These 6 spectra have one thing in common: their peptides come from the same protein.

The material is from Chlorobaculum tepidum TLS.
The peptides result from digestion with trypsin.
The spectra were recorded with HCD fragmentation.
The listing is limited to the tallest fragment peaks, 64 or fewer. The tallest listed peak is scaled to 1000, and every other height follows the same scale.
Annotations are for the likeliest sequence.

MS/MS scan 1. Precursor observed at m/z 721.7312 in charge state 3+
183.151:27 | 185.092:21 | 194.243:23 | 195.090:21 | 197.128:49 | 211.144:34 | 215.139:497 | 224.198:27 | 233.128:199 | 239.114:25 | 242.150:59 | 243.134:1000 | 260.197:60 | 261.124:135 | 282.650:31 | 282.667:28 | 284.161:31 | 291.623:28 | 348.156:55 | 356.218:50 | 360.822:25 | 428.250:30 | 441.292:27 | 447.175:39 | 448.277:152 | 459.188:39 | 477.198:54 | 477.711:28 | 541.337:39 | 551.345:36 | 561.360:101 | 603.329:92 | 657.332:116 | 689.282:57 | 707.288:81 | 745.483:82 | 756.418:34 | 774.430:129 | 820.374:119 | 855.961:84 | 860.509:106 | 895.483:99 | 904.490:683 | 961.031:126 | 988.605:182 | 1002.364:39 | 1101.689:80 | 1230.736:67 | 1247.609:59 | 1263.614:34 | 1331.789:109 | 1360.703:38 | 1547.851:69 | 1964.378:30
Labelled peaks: y2 +IK = 260.197; y4 +ST = 448.277; y5 +I = 561.360; y7 +AI = 745.483; y8 +D = 860.509; y9 +K = 988.605; y10 +I = 1101.689; y10²⁺ = 551.345; y11 +E = 1230.736; y12 +T = 1331.789; y14 +SE = 1547.851; y14²⁺ = 774.430; y15²⁺ +Y = 855.961; y16²⁺ +P = 904.490; y16³⁺ = 603.329; y17²⁺ +I = 961.031; b2 +IE = 243.134; b3 +I = 356.218; y16-H2O²⁺ = 895.483; a2 = 215.139; internal-IP-CO = 183.151; internal-IP = 211.144; internal-PY-CO = 233.128; internal-PY = 261.124; internal-PYS = 348.156; internal-IKDA = 428.250; internal-SETE = 447.175; internal-PYSE = 477.198; internal-PYSETE = 707.288
Proposed sequence: IEIPYSETEIKDAIISTIK (99%)

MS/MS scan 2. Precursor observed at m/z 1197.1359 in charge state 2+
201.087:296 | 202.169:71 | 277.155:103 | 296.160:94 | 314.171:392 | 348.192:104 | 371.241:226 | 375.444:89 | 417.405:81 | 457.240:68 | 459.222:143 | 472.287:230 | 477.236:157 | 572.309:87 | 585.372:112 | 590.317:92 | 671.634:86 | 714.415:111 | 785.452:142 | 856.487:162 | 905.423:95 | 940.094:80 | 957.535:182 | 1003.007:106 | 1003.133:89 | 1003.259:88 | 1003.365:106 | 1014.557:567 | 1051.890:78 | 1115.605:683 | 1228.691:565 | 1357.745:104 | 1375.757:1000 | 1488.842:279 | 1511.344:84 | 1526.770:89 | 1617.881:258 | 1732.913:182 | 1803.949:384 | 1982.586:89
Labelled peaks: y3 +PVR = 371.241; y4 +T = 472.287; y5 +I = 585.372; y6 +E = 714.415; y7 +A = 785.452; y8 +A = 856.487; y9 +T = 957.535; y10 +G = 1014.557; y11 +T = 1115.605; y12 +L = 1228.691; y13 +F = 1375.757; y14 +I = 1488.842; y15 +E = 1617.881; y16 +D = 1732.913; y17 +A = 1803.949; b2 +EA = 201.087; b3 +L = 314.171; b4 +Y = 477.236; b5 +I = 590.317; b8 +ADE = 905.423; y13-H2O = 1357.745; b3-H2O = 296.160; b4-H2O = 459.222; b5-H2O = 572.309; internal-LY = 277.155; internal-ALY = 348.192
Proposed sequence: EALYIADEIFLTGTAAEITPVR (99%)

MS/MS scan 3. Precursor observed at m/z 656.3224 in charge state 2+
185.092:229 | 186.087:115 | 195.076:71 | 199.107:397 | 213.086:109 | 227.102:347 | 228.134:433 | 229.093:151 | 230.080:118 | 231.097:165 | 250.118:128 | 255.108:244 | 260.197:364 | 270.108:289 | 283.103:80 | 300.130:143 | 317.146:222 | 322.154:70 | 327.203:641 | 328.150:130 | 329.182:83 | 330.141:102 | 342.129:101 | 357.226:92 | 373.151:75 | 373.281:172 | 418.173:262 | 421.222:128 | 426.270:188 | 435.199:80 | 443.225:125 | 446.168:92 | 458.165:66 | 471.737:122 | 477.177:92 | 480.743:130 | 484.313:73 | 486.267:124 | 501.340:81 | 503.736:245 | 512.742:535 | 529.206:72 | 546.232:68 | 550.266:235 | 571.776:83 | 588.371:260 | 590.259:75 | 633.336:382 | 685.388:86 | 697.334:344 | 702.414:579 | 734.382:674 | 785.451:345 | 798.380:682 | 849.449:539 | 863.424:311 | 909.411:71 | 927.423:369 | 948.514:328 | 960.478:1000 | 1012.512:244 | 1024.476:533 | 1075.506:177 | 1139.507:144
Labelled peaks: y2 +IK = 260.197; y3 +L = 373.281; y4 +Q = 501.340; y5 +S = 588.371; y6 +N = 702.414; y7 +M[+15.9949] = 849.449; y8 +Y = 1012.512; b3 +AGG = 186.087; b4 +N = 300.130; y4-NH3 = 484.313; y6-NH3 = 685.388; y7-CH4SO = 785.451; y8-CH4SO = 948.514; b4-NH3 = 283.103; b5-NH3 = 446.168; b6-CH4SO = 546.232
Proposed sequence: AGGNYM[+15.9949]NSQLIK (99%)
Apparently also in the isolation window: ATDPETFEVM[+15.9949]R (2+, m/z 656.30): y2 = 322.154; y3 = 421.222; y4 = 550.266; y5 = 697.334; y6 = 798.380; y7 = 927.423; y8 = 1024.476; y9 = 1139.507

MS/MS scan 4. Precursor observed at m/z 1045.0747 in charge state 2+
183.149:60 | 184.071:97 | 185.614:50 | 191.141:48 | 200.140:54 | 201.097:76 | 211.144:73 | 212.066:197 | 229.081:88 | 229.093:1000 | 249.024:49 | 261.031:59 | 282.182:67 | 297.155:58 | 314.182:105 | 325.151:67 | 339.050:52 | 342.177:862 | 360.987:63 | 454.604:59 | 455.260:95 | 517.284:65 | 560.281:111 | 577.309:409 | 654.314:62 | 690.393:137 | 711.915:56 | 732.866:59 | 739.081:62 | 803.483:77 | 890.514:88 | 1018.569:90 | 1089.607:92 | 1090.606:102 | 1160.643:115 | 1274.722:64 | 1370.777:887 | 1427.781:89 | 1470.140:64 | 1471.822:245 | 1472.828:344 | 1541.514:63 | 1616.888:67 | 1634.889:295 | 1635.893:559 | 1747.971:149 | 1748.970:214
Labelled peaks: y5 = 577.309; y6 +L = 690.393; y7 +I = 803.483; y8 +S = 890.514; y9 +Q = 1018.569; y10 +A = 1089.607; y11 +A = 1160.643; y13 +PL = 1370.777; y14 +T = 1471.822; y15 +Y = 1634.889; y16 +I = 1747.971; b2 +NN = 229.093; b3 +I = 342.177; b4 +I = 455.260; y5-NH3 = 560.281; y15-H2O = 1616.888; b2-NH3 = 212.066; b3-NH3 = 325.151; a2 = 201.097; a3 = 314.182; internal-PL-CO = 183.149; internal-PL = 211.144; internal-PLA = 282.182; y10 iso1 = 1090.606; y14 iso1 = 1472.828; y15 iso1 = 1635.893; y16 iso1 = 1748.970
Proposed sequence: NNIIYTPLAAQSILPGFTR (99%)

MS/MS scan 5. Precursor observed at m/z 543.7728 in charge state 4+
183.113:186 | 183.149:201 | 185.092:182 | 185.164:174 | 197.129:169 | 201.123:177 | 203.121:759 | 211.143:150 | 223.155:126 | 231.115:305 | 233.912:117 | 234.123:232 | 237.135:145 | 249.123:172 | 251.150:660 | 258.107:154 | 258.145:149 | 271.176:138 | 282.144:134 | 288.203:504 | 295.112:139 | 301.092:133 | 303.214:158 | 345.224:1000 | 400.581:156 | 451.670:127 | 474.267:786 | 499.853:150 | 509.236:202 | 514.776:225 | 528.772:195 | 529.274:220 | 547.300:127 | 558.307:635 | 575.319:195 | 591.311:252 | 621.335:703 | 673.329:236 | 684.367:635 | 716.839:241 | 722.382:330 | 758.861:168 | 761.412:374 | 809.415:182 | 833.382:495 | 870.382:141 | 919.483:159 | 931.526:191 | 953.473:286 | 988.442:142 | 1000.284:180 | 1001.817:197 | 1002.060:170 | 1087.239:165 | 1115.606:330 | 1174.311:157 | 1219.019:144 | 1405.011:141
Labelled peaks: y2 +IR = 288.203; y3 +G = 345.224; y4 +E = 474.267; y5 +F = 621.335; y6 +T = 722.382; y7 +S = 809.415; y9 +GS = 953.473; b2 +IH = 251.150; b8 = 919.483; b9²⁺ +H = 528.772; y2-NH3 = 271.176; b12-H2O²⁺ = 673.329; b13-H2O²⁺ = 716.839; a2 = 223.155; b9²⁺ iso1 = 529.274
Proposed sequence: IHVM[+15.9949]SHVVHYGSSTFEGIR (99%)

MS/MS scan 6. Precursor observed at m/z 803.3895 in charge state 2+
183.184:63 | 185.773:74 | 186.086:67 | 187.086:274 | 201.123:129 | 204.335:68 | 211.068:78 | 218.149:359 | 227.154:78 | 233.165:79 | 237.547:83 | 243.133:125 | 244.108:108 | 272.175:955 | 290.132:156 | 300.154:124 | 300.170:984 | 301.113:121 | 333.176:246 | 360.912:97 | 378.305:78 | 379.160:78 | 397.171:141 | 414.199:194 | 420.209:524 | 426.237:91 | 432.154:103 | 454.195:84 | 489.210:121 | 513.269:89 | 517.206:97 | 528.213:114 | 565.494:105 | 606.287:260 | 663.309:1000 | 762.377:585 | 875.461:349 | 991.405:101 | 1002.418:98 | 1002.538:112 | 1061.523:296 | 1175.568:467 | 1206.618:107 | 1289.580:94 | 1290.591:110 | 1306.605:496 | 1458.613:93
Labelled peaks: y2 +AK = 218.149; y3 +D = 333.176; y4 +S = 420.209; y5 +W = 606.287; y6 +G = 663.309; y7 +V = 762.377; y8 +L = 875.461; y10 +GE = 1061.523; y11 +N = 1175.568; y12 +M = 1306.605; b2 +IW = 300.170; y2-NH3 = 201.123; y12-NH3 = 1289.580; a2 = 272.175; internal-EL = 243.133; internal-GW = 244.108; internal-GEL = 300.154; internal-NGE = 301.113; internal-NGEL = 414.199; internal-MNGE = 432.154; y12-NH3 iso1 = 1290.591
Proposed sequence: IWMNGELVGWSDAK (99%)

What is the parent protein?
Branched-chain-amino-acid aminotransferase (ilvE, Q8KC21).

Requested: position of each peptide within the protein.
IWMNGELVGWSDAK (7-20), IHVMSHVVHYGSSTFEGIR (21-39), IEIPYSETEIKDAIISTIK (68-86), AGGNYMNSQLIK (158-169), NNIIYTPLAAQSILPGFTR (202-220), EALYIADEIFLTGTAAEITPVR (242-263).

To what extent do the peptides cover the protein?
They cover 105 of 303 residues (35%).